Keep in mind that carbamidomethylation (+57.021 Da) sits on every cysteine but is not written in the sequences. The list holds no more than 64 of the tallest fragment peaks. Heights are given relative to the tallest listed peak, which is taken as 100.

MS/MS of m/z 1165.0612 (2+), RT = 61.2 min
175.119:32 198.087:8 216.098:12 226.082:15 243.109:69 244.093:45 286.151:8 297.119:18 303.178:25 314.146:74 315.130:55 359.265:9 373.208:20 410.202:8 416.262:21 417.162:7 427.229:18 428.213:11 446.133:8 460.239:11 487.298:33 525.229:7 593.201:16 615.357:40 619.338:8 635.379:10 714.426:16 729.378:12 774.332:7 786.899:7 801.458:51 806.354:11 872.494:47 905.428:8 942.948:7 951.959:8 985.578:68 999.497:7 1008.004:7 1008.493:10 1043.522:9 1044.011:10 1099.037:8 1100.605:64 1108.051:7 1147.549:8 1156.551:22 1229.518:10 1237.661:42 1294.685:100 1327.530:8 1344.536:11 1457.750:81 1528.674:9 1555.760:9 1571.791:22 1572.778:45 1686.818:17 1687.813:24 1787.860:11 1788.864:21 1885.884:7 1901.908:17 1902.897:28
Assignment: NQALNTDN[Deamidated]YGHDLASVQALQR
Match confidence: probable
Not ruled out: NQALN[Deamidated]TDNYGHDLASVQALQR (outside chance)
Localization is not certain.
Formula: C97H153N31O36; Monoisotopic mass: 2328.1095 Da; Precursor mass error: -0.7 ppm; Explained intensity: 77%; Backbone bonds with an ion: 19 of 20
Labelled peaks for the leading candidate: {"175.12": "y(1)", "198.09": "int. NT-H2O", "216.10": "int. NT", "226.08": "b(2)-NH3", "243.11": "b(2)", "286.15": "a(3)", "297.12": "b(3)-NH3", "303.18": "y(2)", "314.15": "b(3)", "410.20": "b(4)-NH3", "416.26": "y(3)", "427.23": "b(4)", "487.30": "y(4)", "615.36": "y(5)", "619.34": "y(11)(2+)", "714.43": "y(6)", "729.38": "y(13)(2+)", "786.90": "y(14)(2+)", "801.46": "y(7)", "872.49": "y(8)", "942.95": "y(17)-H2O(2+)", "951.96": "y(17)(2+)", "985.58": "y(9)", "1008.49": "y(18)(2+)", "1044.01": "y(19)(2+)", "1099.04": "y(20)-H2O(2+)", "1100.61": "y(10)", "1156.55": "precursor-NH3(2+)", "1229.52": "b(11)", "1237.66": "y(11)", "1294.69": "y(12)", "1327.53": "b(12)-NH3", "1344.54": "b(12)", "1457.75": "y(13)", "1528.67": "b(14)", "1555.76": "y(14)-NH3", "1572.78": "y(14)", "1687.81": "y(15)", "1788.86": "y(16)", "1902.90": "y(17)"}

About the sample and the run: The sample analysed here came from Homo sapiens. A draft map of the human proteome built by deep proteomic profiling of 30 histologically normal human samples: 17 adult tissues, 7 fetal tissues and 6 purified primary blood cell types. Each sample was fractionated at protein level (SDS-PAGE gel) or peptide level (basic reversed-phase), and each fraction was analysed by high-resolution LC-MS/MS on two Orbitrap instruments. Conditions of this sample: clinical group: histologically normal; time: adult; material: frontal cortex; extract: basic reversed-phase peptide fractionation; method: basic reversed-phase fractionation, LTQ Orbitrap Elite; fraction: 04. The digesting enzyme was trypsin. MS/MS fragmentation: HCD.